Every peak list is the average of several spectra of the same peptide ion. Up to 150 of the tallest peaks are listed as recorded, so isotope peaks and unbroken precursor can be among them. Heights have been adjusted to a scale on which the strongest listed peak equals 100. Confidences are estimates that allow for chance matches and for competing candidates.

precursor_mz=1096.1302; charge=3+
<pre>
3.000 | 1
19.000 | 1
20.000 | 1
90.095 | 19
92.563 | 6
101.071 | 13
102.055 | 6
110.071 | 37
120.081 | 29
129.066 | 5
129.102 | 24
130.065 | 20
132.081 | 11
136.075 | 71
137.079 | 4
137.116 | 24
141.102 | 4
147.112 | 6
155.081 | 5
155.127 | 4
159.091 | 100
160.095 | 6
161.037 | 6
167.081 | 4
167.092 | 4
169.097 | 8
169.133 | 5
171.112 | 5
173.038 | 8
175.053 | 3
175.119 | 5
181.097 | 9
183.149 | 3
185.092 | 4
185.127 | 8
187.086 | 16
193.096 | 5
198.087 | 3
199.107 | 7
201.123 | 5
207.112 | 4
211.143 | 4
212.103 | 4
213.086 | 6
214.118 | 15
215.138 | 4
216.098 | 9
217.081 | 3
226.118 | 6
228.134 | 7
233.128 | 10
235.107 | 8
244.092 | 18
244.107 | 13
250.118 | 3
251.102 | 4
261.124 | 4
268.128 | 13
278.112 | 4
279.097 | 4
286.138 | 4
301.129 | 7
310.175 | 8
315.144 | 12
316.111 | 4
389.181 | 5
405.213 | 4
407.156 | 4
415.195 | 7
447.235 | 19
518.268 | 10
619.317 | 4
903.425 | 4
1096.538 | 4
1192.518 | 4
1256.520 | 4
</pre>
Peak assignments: 101.071 is a2, 102.055 is imm(E), 110.071 is imm(H), 120.081 is imm(F), 129.066 is b2, 129.102 is y1-H2O, 136.075 is imm(Y), 137.079 is imm(Y) iso1, 147.112 is y1, 159.091 is imm(W), 160.095 is imm(W) iso1, 171.112 is int PT-CO, 175.053 is int CA, 181.097 is int PT-H2O, 198.087 is int NT-H2O, 199.107 is int PT, 201.123 is int LS, 207.112 is int SF-CO, 216.098 is int NT, 217.081 is int N(deam)T, 228.134 is int LN, 233.128 is int M(ox)L-CO, 235.107 is int SF, 244.092 is int NE, 244.107 is int GW, 250.118 is int YN-CO, 251.102 is int DY-CO, 261.124 is int M(ox)L, 268.128 is int PTS-H2O, 278.112 is int YN, 279.097 is int DY, 286.138 is int PTS, 301.129 is int HY, 310.175 is y2, 315.144 is b3, 407.156 is int YNE, 447.235 is y3, 518.268 is y4, 619.317 is y5, 1192.518 is y11-CH4SO, 1256.520 is y11
Sequence: AGWCADYNEPTSFLNTM(ox)LSNSSM(ox)N(deam)TAHYK
Confidence: uncertain
Could also be: AGWCADYNEPTSFLNTM(ox)LSN(deam)SSM(ox)NTAHYK (outside chance)
Protein's organism: Escherichia coli

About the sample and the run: Biological source: Escherichia coli. Fragmentation: HCD.